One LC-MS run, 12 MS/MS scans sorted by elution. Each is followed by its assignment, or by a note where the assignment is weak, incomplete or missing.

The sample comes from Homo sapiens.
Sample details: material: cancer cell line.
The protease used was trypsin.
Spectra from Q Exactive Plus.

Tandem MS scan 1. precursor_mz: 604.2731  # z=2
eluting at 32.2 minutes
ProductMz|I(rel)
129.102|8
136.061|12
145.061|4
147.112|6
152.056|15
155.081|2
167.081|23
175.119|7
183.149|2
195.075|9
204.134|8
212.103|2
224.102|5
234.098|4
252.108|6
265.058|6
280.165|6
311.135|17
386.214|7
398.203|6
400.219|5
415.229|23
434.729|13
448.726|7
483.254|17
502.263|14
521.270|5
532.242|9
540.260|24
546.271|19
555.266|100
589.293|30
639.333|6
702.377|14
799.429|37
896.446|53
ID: SGPS[Phospho]PLSSPNGK
Est. probability: 99%
Monoisotopic mass: 1206.5282 Da | Matched intensity: 44% | Taxon: Homo sapiens | Measured neutral mass: 1206.532 Da
Annotation:
  129.10 y1-H2O
  145.06 b2
  147.11 y1
  155.08 int. GP
  204.13 y2
  212.10 int. PN
  224.10 b3-H2O
  265.06 int. PS[Phospho]
  311.14 b4-H3PO4
  398.20 y4-NH3
  400.22 y8²⁺
  415.23 y4
  434.73 y9-H3PO4²⁺
  483.25 y10-H3PO4²⁺
  502.26 y5
  521.27 b6-H3PO4
  532.24 y10²⁺
  589.29 y6
  702.38 y7
  799.43 y8

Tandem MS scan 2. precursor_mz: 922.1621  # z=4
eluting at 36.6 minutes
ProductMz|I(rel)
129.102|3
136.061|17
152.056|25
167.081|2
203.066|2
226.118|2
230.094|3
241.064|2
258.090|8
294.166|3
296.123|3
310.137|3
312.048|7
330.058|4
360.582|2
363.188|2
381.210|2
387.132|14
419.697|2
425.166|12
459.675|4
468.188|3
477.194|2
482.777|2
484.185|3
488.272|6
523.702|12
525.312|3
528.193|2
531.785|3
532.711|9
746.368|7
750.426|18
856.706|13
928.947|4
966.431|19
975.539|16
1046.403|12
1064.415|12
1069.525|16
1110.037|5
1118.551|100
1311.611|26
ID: RHS[Phospho]SVSDSQPC[Carbamidomethyl]EPPSVGTEYSQGASPQPQHQLK
Est. probability: 50%
Lower-ranked matches: RHSS[Phospho]VSDSQPC[Carbamidomethyl]EPPSVGTEYSQGASPQPQHQLK (25%); RHSSVS[Phospho]DSQPC[Carbamidomethyl]EPPSVGTEYSQGASPQPQHQLK (15%)
The fragments leave the site open.
Taxon: Homo sapiens | Measured neutral mass: 3684.619 Da
Annotation (first sequence):
  129.10 y1-H2O
  203.07 int. SD
  226.12 int. QP
  230.09 int. PC[Carbamidomethyl]-CO
  258.09 int. PC[Carbamidomethyl]
  294.17 b2
  363.19 b3-H3PO4
  381.21 int. PPSV
  387.13 int. PC[Carbamidomethyl]E
  419.70 b8-H3PO4²⁺
  425.17 b7²⁺
  459.68 b8-H2O²⁺
  484.19 b12³⁺
  488.27 y8²⁺
  523.70 b9-H2O²⁺
  525.31 y4
  531.79 y9²⁺
  532.71 b9²⁺
  750.43 y6
  966.43 b9-H3PO4
  975.54 y8
  1046.40 b9-H2O
  1064.42 b9
  1110.04 y21-NH3²⁺
  1118.55 y21²⁺
  1311.61 y24²⁺

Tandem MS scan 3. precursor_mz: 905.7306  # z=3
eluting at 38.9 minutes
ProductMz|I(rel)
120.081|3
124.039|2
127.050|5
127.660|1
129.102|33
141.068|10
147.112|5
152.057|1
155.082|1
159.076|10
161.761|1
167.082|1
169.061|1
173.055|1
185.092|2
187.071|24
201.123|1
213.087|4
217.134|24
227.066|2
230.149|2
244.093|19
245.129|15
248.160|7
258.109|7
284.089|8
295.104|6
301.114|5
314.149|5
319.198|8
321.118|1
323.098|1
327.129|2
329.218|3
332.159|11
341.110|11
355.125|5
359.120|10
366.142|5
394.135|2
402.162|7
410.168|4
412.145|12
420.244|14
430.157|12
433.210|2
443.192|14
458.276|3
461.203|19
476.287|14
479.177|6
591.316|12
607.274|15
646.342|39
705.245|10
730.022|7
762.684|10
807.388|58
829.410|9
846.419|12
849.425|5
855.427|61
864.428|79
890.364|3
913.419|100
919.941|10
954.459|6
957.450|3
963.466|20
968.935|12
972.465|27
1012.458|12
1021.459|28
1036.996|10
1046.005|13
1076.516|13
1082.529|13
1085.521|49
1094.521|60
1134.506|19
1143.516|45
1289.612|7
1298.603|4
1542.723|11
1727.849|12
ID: GEGDAPFSEPGTTSTQRPSS[Phospho]PETATK
Est. probability: 65%
Lower-ranked matches: GEGDAPFSEPGTTSTQRPS[Phospho]SPETATK (10%); anything else (25%)
The fragments leave the site open.
Measured neutral mass: 2714.170 Da
Annotation (first sequence):
  120.08 Imm-F
  129.10 y1-H2O
  147.11 y1
  155.08 int. PG
  159.08 a2
  167.08 int. PS-H2O
  169.06 b2-H2O
  173.06 int. GD
  185.09 int. PS
  187.07 b2
  217.13 int. PF-CO
  230.15 y2-H2O
  244.09 b3
  245.13 int. PF
  248.16 y2
  314.15 int. PFS-H2O
  319.20 y3
  332.16 int. PFS
  341.11 b4-H2O
  359.12 b4
  402.16 a5
  412.15 b5-H2O
  420.24 y4
  430.16 b5
  461.20 int. PFSE
  646.34 y6
  864.43 y17-H3PO4²⁺
  913.42 y17²⁺
  968.94 y18-H2O²⁺
  972.47 y19-H3PO4²⁺
  1012.46 y19-H2O²⁺
  1021.46 y19²⁺
  1046.01 y20-H3PO4²⁺
  1094.52 y21-H3PO4²⁺
  1134.51 y21-H2O²⁺
  1143.52 y21²⁺
  1727.85 y17-H3PO4

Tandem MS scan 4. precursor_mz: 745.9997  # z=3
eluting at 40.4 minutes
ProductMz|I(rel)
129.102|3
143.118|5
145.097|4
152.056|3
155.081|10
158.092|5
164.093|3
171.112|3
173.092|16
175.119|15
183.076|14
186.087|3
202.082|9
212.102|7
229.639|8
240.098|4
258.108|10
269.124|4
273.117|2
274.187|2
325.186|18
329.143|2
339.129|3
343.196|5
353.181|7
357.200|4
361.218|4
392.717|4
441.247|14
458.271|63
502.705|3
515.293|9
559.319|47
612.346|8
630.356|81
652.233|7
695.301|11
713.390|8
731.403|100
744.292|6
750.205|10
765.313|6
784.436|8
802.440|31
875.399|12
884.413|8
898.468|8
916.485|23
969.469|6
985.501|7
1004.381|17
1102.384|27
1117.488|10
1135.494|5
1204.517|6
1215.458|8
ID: EAGLS[Phospho]QSHDDLSNATATPSVR
Est. probability: 50%
Lower-ranked matches: EAGLSQS[Phospho]HDDLSNATATPSVR (40%)
The fragments leave the site open.
Taxon: Homo sapiens | Measured neutral mass: 2234.977 Da
Annotation (first sequence):
  143.12 int. GL-CO
  158.09 y1-NH3
  171.11 int. GL
  173.09 a2
  175.12 y1
  183.08 b2-H2O
  186.09 int. NA
  202.08 int. SN
  229.64 y4²⁺
  240.10 b3-H2O
  258.11 b3
  273.12 int. SNA
  274.19 y2
  353.18 b4-H2O
  357.20 y7-H2O²⁺
  361.22 y3
  392.72 y8-H2O²⁺
  441.25 y4-NH3
  458.27 y4
  559.32 y5
  612.35 y6-H2O
  630.36 y6
  713.39 y7-H2O
  731.40 y7
  744.29 b14-H2O²⁺
  784.44 y8-H2O
  802.44 y8
  884.41 y17-H3PO4²⁺
  898.47 y9-H2O
  916.49 y9
  969.47 y19-H3PO4²⁺
  985.50 y10-H2O
  1102.38 b10-H2O
  1135.49 b11-H3PO4
  1215.46 b11-H2O

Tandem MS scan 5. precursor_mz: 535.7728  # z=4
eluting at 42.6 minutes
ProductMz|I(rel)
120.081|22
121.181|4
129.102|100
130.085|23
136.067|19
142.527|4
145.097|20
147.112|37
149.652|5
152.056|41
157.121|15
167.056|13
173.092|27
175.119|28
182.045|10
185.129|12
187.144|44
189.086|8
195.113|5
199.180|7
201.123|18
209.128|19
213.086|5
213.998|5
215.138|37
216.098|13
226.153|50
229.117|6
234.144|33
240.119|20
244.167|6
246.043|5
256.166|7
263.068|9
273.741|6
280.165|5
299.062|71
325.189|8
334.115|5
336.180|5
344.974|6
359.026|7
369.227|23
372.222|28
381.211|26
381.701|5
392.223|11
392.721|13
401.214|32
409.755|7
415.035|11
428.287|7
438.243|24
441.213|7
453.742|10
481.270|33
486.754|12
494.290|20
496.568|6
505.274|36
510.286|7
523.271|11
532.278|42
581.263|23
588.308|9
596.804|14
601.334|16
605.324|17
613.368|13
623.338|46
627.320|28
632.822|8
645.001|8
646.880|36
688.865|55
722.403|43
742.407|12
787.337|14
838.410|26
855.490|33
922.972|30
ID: KPS[Phospho]ASERLPDEKVELFSK
Est. probability: 65%
Lower-ranked matches: KPSAS[Phospho]ERLPDEKVELFSK (35%)
The fragments leave the site open.
Taxon: Homo sapiens | Measured neutral mass: 2139.062 Da
Annotation (first sequence):
  120.08 Imm-F
  129.10 y1-H2O
  130.09 y1-NH3
  147.11 y1
  209.13 b2-NH3
  226.15 b2
  234.14 y2
  381.21 y3
  481.27 y8-H2O²⁺
  494.29 y4
  532.28 b10-H3PO4²⁺
  581.26 b10²⁺
  596.80 b11-H3PO4²⁺
  605.32 y5-H2O
  623.34 y5
  722.40 y6

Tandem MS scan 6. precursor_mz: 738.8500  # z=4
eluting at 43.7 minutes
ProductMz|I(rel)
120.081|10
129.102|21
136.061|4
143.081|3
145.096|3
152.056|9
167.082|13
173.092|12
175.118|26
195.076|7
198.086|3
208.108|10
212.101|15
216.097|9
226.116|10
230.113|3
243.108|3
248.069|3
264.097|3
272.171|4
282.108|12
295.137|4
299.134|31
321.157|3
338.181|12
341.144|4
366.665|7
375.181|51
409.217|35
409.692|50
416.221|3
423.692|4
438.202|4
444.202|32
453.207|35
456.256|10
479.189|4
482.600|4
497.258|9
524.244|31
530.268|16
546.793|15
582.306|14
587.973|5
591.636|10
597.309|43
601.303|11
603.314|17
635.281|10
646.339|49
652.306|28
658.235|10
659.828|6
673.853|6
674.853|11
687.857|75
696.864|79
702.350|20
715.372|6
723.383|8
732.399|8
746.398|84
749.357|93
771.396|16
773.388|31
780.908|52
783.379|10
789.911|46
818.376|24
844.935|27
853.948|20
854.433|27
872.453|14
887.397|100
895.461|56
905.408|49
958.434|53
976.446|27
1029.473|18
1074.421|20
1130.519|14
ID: KNQTALDALHAQTVSQTAASS[Phospho]PQDAYR
Est. probability: 99%
Monoisotopic mass: 2951.3774 Da | Matched intensity: 64% | Taxon: Homo sapiens | Measured neutral mass: 2951.371 Da
Annotation:
  143.08 int. AA
  145.10 int. TA-CO
  173.09 int. TA
  175.12 y1
  198.09 int. SQ-H2O
  212.10 int. QT-H2O
  216.10 int. SQ
  226.12 b2-NH3
  230.11 int. QT
  243.11 int. NQ
  321.16 y2-NH3
  338.18 y2
  341.14 int. PQD
  366.67 y6-NH3²⁺
  375.18 y6²⁺
  409.22 y3
  409.69 y7-H3PO4²⁺
  453.21 y8-H3PO4²⁺
  524.24 y4
  546.79 b10²⁺
  582.31 b11²⁺
  603.31 b17³⁺
  635.28 y5-NH3
  646.34 b12²⁺
  652.31 y5
  687.86 b13-H2O²⁺
  696.86 b13²⁺
  746.40 b14²⁺
  749.36 y6
  771.40 b7
  780.91 b15-H2O²⁺
  789.91 b15²⁺
  818.38 y7-H3PO4
  844.94 b16-H2O²⁺
  853.95 b16²⁺
  895.46 b17-H2O²⁺
  905.41 y8-H3PO4
  976.45 y9-H3PO4
  1074.42 y9

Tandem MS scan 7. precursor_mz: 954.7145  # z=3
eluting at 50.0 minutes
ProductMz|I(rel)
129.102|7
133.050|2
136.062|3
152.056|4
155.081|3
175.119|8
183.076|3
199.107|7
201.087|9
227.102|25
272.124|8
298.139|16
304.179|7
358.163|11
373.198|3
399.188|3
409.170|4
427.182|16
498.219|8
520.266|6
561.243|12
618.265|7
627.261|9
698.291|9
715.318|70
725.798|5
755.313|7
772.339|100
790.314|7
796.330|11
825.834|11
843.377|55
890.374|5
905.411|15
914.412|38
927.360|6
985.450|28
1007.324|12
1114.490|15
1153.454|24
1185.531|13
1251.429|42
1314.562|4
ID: RFS[Phospho]FC[Carbamidomethyl]C[Carbamidomethyl]SPEPEAEAEAAAGPGPC[Carbamidomethyl]ER
Est. probability: 80%
Lower-ranked matches: RFSFC[Carbamidomethyl]C[Carbamidomethyl]S[Phospho]PEPEAEAEAAAGPGPC[Carbamidomethyl]ER (20%)
The fragments leave the site open.
Taxon: Homo sapiens | Measured neutral mass: 2861.122 Da
Annotation (first sequence):
  155.08 int. GP
  175.12 y1
  183.08 int. EA-H2O
  199.11 int. PE-CO
  201.09 int. EA
  227.10 int. PE
  272.12 y4-H2O²⁺
  298.14 int. PEA
  304.18 b2
  358.16 y6²⁺
  373.20 b3-H3PO4
  427.18 int. EPEA
  498.22 int. PEAEA
  520.27 b4-H3PO4
  561.24 y4
  618.27 y5
  627.26 int. PEAEAE
  698.29 y6-NH3
  715.32 y6
  725.80 b12-H3PO4²⁺
  755.31 y7-NH3
  772.34 y7
  790.31 b13-H3PO4²⁺
  825.83 b14-H3PO4²⁺
  843.38 y8
  914.41 y9
  927.36 b7-H3PO4
  985.45 y10
  1007.32 b7-H2O
  1114.49 y11
  1153.45 b9-H3PO4
  1185.53 y12
  1251.43 b9
  1314.56 y13

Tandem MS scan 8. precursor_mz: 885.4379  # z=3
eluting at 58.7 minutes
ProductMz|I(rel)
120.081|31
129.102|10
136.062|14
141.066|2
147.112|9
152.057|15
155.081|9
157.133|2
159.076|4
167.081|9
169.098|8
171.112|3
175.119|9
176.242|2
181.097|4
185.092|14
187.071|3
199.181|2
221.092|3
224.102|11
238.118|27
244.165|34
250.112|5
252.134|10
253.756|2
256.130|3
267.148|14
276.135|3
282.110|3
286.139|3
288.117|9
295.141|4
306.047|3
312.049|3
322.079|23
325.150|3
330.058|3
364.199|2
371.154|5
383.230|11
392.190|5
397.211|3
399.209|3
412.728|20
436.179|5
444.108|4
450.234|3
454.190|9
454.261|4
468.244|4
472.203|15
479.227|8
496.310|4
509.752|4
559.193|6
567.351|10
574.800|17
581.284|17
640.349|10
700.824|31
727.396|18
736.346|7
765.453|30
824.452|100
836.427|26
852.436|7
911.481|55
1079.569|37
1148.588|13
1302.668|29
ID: ADTTTPTPTAILAPGS[Phospho]PASPPGSLEPK
Est. probability: 90%
Monoisotopic mass: 2653.2888 Da | Matched intensity: 66% | Taxon: Homo sapiens | Measured neutral mass: 2653.292 Da
Annotation:
  129.10 y1-H2O
  147.11 y1
  155.08 int. PG
  159.08 a2
  167.08 int. SP-H2O
  169.10 int. AP
  185.09 int. SP
  187.07 b2
  238.12 int. PAS-H2O
  244.17 y2
  252.13 int. PPG
  256.13 int. PAS
  288.12 b3
  322.08 int. PGS[Phospho]
  364.20 y7²⁺
  371.15 b4-H2O
  383.23 int. PTAI
  412.73 y8²⁺
  450.23 int. PASPP
  468.24 int. PTPTA
  472.20 b5-H2O
  496.31 int. PTAIL
  567.35 int. PTAILA
  574.80 y12-H3PO4²⁺
  700.82 y14²⁺
  727.40 y7
  736.35 y15²⁺
  824.45 y8
  911.48 y9
  1079.57 y11
  1148.59 y12-H3PO4
  1302.67 y14-H3PO4

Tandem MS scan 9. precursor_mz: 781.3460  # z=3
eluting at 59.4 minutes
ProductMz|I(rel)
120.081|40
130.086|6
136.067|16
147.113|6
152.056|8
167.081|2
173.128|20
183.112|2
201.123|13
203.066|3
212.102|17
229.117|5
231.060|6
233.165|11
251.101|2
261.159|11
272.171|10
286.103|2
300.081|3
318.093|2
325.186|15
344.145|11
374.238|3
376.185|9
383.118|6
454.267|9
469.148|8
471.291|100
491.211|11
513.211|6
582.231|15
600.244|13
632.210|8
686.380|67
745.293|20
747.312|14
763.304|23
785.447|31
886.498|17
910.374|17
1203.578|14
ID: YSSC[Carbamidomethyl]S[Phospho]TIFLDDSTVSQPNLK
Est. probability: 30%
Lower-ranked matches: YSS[Phospho]C[Carbamidomethyl]STIFLDDSTVSQPNLK (30%); YSSC[Carbamidomethyl]ST[Phospho]IFLDDSTVSQPNLK (25%); anything else (15%)
The fragments leave the site open.
Taxon: Homo sapiens | Measured neutral mass: 2341.016 Da
Annotation (first sequence):
  120.08 Imm-F
  130.09 y1-NH3
  147.11 y1
  173.13 int. TV-CO
  183.11 int. TV-H2O
  201.12 int. TV
  203.07 int. DS
  212.10 int. PN
  229.12 int. LD
  231.06 int. DD
  233.17 int. IF-CO
  251.10 b2
  261.16 int. IF
  300.08 int. DDS-H2O
  318.09 int. DDS
  325.19 int. PNL
  344.15 int. LDD
  374.24 y3
  376.19 int. FLD
  454.27 y4-NH3
  471.29 y4
  491.21 int. FLDD
  686.38 y6
  785.45 y7
  886.50 y8
  1203.58 y11

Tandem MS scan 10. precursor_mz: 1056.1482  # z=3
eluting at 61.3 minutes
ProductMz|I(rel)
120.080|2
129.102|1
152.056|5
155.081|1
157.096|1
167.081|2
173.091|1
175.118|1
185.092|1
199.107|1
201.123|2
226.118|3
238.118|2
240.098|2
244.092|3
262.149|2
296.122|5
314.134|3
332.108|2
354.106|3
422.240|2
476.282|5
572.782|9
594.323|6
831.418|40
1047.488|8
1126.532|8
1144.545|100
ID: ATT[Phospho]PQLTDVSEDLDQQSLPSEPEETLSR
Est. probability: 80%
Lower-ranked matches: anything else (20%)
Measured neutral mass: 3165.423 Da
Annotation:
  155.08 b2-H2O
  157.10 int. PS-CO
  167.08 int. PS-H2O
  173.09 b2
  175.12 y1
  185.09 int. PS
  201.12 int. SL
  226.12 int. PQ
  244.09 int. DQ
  262.15 y2
  296.12 int. PSE-H2O
  314.13 int. PSE
  332.11 int. SED
  354.11 b3
  476.28 y4
  572.78 y10²⁺
  594.32 b6-H3PO4
  831.42 y7
  1047.49 y9
  1126.53 y10-H2O
  1144.55 y10

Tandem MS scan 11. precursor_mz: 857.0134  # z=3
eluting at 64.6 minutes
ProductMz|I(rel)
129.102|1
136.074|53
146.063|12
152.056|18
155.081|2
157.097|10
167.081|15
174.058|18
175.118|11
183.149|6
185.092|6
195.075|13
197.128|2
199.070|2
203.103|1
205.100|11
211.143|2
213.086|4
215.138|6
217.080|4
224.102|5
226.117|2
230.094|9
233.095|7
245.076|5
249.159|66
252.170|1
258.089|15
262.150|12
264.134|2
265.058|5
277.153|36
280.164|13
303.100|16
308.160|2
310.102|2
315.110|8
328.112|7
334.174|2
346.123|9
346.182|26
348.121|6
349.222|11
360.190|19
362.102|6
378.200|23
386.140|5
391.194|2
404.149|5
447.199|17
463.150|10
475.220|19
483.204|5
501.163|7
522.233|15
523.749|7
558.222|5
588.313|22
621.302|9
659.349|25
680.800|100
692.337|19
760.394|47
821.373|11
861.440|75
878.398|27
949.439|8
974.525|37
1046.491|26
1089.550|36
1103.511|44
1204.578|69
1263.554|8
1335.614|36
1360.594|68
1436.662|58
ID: [Acetyl]-METDES[Phospho]PSPLPC[Carbamidomethyl]GPAGEAVMESR
Est. probability: 55%
Lower-ranked matches: [Acetyl]-METDESPS[Phospho]PLPC[Carbamidomethyl]GPAGEAVMESR (40%)
The fragments leave the site open.
Taxon: Homo sapiens | Measured neutral mass: 2568.018 Da
Annotation (first sequence):
  146.06 a1
  174.06 b1
  175.12 y1
  226.12 int. GPA
  262.15 y2
  303.10 b2
  315.11 int. PC[Carbamidomethyl]G
  328.11 int. ETD-H2O
  346.12 int. ETD
  348.12 int. MES
  386.14 b3-H2O
  391.19 y3
  404.15 b3
  475.22 y9²⁺
  483.20 int. PC[Carbamidomethyl]GPA
  501.16 b4-H2O
  522.23 y4
  523.75 y10²⁺
  621.30 y5
  680.80 y13²⁺
  692.34 y6
  821.37 y7
  878.40 y8
  949.44 y9
  1046.49 y10
  1103.51 y11
  1360.59 y13

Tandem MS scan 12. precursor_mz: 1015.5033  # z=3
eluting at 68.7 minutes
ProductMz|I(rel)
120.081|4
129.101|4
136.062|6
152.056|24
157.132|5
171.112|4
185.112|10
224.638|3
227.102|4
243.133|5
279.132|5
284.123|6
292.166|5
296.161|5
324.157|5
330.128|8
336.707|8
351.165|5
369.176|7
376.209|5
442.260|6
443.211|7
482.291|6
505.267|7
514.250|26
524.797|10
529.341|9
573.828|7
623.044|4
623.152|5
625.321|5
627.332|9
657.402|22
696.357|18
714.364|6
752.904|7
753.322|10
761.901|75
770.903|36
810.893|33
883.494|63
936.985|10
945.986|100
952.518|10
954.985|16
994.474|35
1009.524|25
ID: ALEEALSIQTPPSSPPTAFGS[Phospho]PEGAGALLR
Est. probability: 90%
Monoisotopic mass: 3043.4903 Da | Matched intensity: 65% | Taxon: Homo sapiens | Measured neutral mass: 3043.488 Da
Annotation:
  120.08 Imm-F
  157.13 a2
  227.10 int. PE
  243.13 int. LE
  284.12 int. PEG
  296.16 b3-H2O
  330.13 int. EEA
  369.18 int. PPSS
  443.21 b4
  505.27 y11-H3PO4²⁺
  514.25 b5
  529.34 y5
  627.33 b6
  657.40 y7
  696.36 b7-H2O
  714.36 b7
  761.90 y16-H3PO4²⁺
  810.89 y16²⁺
  883.49 y9
  945.99 y20-H3PO4²⁺
  952.52 y10-H3PO4
  1009.52 y11-H3PO4